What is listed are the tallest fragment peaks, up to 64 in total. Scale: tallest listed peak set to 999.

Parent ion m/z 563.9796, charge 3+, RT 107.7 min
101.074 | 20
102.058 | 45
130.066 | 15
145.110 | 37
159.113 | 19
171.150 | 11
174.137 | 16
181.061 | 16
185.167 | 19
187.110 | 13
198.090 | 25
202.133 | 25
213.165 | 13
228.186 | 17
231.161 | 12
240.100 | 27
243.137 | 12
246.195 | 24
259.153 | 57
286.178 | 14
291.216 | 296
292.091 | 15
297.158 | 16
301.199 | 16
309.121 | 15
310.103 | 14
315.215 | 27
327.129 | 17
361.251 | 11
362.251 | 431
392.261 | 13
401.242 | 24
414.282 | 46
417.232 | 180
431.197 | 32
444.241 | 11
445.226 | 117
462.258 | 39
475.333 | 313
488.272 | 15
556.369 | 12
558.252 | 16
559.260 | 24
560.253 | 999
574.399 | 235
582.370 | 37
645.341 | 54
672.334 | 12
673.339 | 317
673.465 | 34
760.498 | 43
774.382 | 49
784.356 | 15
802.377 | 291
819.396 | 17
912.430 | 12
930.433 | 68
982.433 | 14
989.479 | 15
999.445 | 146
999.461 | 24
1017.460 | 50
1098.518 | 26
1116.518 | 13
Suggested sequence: (itraq4)-GGWDLEQSVVLAK(itraq4) [99%]
Molecular formula: C71[13C]6H124N18[15N]2O22; Calculated mass: 1688.9341 Da; Precursor error: -10.1 ppm; Share of listed intensity explained: 80%; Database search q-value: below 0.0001; Protein: NADH:flavin oxidoreductase/NADH oxidase (DN052_14770, A0A2W1KKF6); Position in protein: 240-252; Species: Acidithiobacillus ferrooxidans; Measured neutral mass: 1688.917 Da; Order taken from the database: none
Labelled peaks: 560.253 [b4]; 362.251 [y2]; 673.339 [b5]; 475.333 [y3]; 291.216 [y1]; 802.377 [b6]; 574.399 [y4]; 417.232 [a3]; 445.226 [b3]; 930.433 [b7]; 259.153 [b2]; 645.341 [a5]; 1017.460 [b8]; 774.382 [a6]; 760.498 [y6]; 673.465 [y5]; 1098.518 [b9-H2O]; 202.133 [b1]; 999.461 [b8-H2O]; 174.137 [a1]; 989.479 [a8]; 784.356 [b6-H2O]; 1116.518 [b9]; 231.161 [a2]; 912.430 [b7-H2O]

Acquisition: Sample species: Acidithiobacillus ferrooxidans ATCC 53993. Recorded for this sample: strain: ATCC 53993; material: cells; itraq mix: control (114), adapted to 100 mM CdSO4 (115), 60 min shock in 75 mM CdSO4 (116). Enzymatic digestion was performed using trypsin. Data acquired on TripleTOF 5600.